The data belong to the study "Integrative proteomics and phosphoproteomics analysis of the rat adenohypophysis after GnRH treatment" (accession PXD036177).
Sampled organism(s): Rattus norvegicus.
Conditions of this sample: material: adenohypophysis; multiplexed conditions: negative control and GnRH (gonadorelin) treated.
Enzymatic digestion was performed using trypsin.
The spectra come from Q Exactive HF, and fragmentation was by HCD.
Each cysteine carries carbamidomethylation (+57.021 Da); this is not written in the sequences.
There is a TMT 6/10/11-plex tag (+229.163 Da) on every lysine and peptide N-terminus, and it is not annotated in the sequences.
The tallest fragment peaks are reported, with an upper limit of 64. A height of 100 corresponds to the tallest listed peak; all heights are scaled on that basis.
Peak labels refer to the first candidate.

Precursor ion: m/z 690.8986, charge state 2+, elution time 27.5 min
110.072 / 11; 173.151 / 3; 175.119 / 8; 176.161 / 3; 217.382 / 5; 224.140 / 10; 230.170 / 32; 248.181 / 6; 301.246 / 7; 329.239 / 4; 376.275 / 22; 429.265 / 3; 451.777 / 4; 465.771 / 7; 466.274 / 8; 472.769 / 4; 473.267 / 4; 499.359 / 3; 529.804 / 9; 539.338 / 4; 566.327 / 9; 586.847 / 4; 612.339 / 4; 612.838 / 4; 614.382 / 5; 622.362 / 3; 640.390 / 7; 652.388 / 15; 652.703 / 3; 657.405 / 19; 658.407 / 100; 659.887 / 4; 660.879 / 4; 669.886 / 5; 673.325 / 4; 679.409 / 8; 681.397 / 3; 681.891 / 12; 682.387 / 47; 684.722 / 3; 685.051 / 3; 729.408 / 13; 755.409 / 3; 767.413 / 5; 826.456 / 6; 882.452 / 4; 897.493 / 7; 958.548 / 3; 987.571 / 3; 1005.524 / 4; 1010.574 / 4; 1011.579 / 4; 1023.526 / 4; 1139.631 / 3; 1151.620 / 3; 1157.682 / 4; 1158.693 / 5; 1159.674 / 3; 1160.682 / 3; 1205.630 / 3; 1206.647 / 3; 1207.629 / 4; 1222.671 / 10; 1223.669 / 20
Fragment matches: 376.275 (y1) | 652.388 (y3) | 767.413 (y4) | 882.452 (y5) | 499.359 (b2) | 614.382 (b3) | 729.408 (b4) | 1005.524 (b6) | 681.891 (prec-H2O^2) | 682.387 (prec-NH3^2) | 230.170 (whole tag)
Hits:
1. LRDDFEK [0.98]
Mods: only the fixed ones | Molecular formula: C56[13C]8H103N13[15N]2O18 | Cleavages seen: 4 of 6 | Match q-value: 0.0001 | Order not shown by the fragments: L1-R2, F5-E6